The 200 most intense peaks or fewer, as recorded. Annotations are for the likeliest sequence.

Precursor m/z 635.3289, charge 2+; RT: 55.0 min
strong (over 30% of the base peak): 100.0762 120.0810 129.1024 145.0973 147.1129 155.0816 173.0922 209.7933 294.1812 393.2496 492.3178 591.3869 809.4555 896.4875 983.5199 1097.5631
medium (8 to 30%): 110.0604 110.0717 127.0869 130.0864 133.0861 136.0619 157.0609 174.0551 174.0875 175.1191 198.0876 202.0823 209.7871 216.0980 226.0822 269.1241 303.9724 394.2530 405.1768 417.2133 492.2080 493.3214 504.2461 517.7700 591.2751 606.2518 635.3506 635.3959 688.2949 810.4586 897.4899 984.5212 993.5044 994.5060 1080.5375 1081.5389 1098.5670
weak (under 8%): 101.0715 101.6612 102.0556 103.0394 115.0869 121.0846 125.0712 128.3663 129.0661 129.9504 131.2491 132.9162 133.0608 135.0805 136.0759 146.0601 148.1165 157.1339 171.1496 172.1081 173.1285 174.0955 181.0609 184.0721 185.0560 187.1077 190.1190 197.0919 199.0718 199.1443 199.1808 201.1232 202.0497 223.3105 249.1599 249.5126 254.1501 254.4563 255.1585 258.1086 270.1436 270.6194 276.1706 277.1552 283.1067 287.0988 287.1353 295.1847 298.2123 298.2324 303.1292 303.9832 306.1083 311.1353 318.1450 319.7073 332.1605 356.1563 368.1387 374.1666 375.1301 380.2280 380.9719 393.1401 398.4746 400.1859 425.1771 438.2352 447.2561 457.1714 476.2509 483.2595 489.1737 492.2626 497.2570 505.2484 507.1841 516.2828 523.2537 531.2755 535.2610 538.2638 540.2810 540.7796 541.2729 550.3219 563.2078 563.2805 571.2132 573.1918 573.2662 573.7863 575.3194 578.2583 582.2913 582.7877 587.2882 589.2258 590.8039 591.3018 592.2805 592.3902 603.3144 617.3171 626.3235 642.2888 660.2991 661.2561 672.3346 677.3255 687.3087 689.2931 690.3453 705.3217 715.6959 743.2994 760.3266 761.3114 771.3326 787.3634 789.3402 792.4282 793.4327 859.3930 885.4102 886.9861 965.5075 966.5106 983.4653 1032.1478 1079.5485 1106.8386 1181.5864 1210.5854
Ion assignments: imm F at 120.0810 | imm F isotope at 121.0846 | y1-H2O at 129.1024 | y1-NH3 at 130.0864 | a2 at 145.0973 | y1 at 147.1129 | y1 isotope at 148.1165 | b2-H2O at 155.0816 | int. VV-CO at 171.1496 | b2 at 173.0922 | int. NS-CO at 174.0875 | int. NS-H2O at 184.0721 | int. TN-H2O at 198.0876 | int. VV at 199.1443 | int. NS at 202.0823 | int. TN at 216.0980 | b3-H2O at 269.1241 | y2-H2O at 276.1706 | y2-NH3 at 277.1552 | b3 at 287.1353 | y2 at 294.1812 | y2 isotope at 295.1847 | int. VVV at 298.2123 | int. TNS at 303.1292 | int. SW[Dioxidation] at 306.1083 | int. W[Dioxidation]V at 318.1450 | b4-H2O at 356.1563 | b4 at 374.1666 | int. SSW[Dioxidation]-H2O at 375.1301 | int. SSW[Dioxidation] at 393.1401 | y3 at 393.2496 | y3 isotope at 394.2530 | int. SW[Dioxidation]V at 405.1768 | int. W[Dioxidation]VV at 417.2133 | y8-H2O++ at 483.2595 | int. SSW[Dioxidation]V at 492.2080 | y8++ at 492.2626 | y4 at 492.3178 | y4 isotope at 493.3214 | int. SW[Dioxidation]VV at 504.2461 | int. SW[Dioxidation]VV isotope at 505.2484 | int. NSSW[Dioxidation] at 507.1841 | int. W[Dioxidation]VVV at 516.2828 | y9-H2O++ at 540.2810 | y9-H2O++ isotope at 540.7796 | y10-H2O++ at 590.8039 | y5 at 591.3869 | y5 isotope at 592.3902 | precursor-H2O++ at 626.3235 | b6-H2O at 661.2561 | b7-H2O at 760.3266 | b7-NH3 at 761.3114 | y6-NH3 at 792.4282 | y6-NH3 isotope at 793.4327 | y6 at 809.4555 | y6 isotope at 810.4586 | b8-H2O at 859.3930 | y7 at 896.4875 | y7 isotope at 897.4899 | y8-H2O at 965.5075 | y8-H2O isotope at 966.5106 | y8 at 983.5199 | y8 isotope at 984.5212 | y9-H2O at 1079.5485 | y9-NH3 at 1080.5375 | y9-NH3 isotope at 1081.5389 | y9 at 1097.5631 | y9 isotope at 1098.5670 | y10-NH3 at 1181.5864
Peptide: ATNSSW[Dioxidation]VVVFK
Posterior probability: 0.90
Modified residues: dioxidation on W6; Calculated monoisotopic mass: 1268.6401 Da; Matched intensity: 66%; Bonds covered: 9 of 10; Taxon: Mus musculus; Precursor neutral mass: 1268.643 Da; Residues the ladder does not order: A1-T2

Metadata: The sample comes from Mus musculus. Experimental condition: material: brain hemisphere dissociated cells; genotype: wild type (R6/2 littermate); treatment: not cross-linked; extract: oligo(dT) pull-down of RNA-bound peptides; method: Q Exactive HF, C18 nanoLC, DDA. The sample was digested using trypsin. Method used for fragmentation: HCD.